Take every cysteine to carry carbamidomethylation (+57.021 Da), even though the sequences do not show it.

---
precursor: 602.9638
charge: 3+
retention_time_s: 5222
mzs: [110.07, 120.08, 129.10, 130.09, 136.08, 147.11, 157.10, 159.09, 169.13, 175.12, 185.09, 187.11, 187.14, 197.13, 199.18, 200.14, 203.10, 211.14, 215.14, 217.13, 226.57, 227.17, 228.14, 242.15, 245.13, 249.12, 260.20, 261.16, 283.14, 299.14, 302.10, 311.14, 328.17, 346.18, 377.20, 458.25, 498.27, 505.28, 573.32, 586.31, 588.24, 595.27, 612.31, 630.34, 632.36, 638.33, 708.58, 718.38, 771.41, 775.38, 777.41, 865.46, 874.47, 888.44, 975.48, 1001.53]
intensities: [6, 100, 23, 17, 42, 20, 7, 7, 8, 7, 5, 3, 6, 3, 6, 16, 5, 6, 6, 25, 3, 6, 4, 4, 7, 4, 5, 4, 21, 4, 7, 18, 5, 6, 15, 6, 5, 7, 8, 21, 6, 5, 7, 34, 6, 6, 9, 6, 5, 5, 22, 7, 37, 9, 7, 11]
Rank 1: FYYNPFTPFGPVTEK
How sure: 99%
Modifications: none
Chemical formula: C90H119N17O23
Mass error: +1.7 ppm
Taxon: Apis mellifera
Residues whose order the peaks leave open: F1-Y2, Y3-N4, P5-P8, P11-V12, T13-E14
Explained peaks: imm F 120.08, y1-H2O 129.10, y1-NH3 130.09, imm Y 136.08, y1 147.11, internal-PV-CO 169.13, internal-PV 197.13, internal-PF 245.13, a2 283.14, b2 311.14, internal-PFT-H2O 328.17, internal-PFT 346.18, y3 377.20, internal-PFGPV 498.27, y5 573.32, b4 588.24, y6 630.34, y7 777.41

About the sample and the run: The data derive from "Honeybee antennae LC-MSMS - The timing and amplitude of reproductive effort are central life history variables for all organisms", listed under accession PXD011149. In terms of species, the sample is from Apis mellifera. Digest: trypsin. Data were collected on Q Exactive.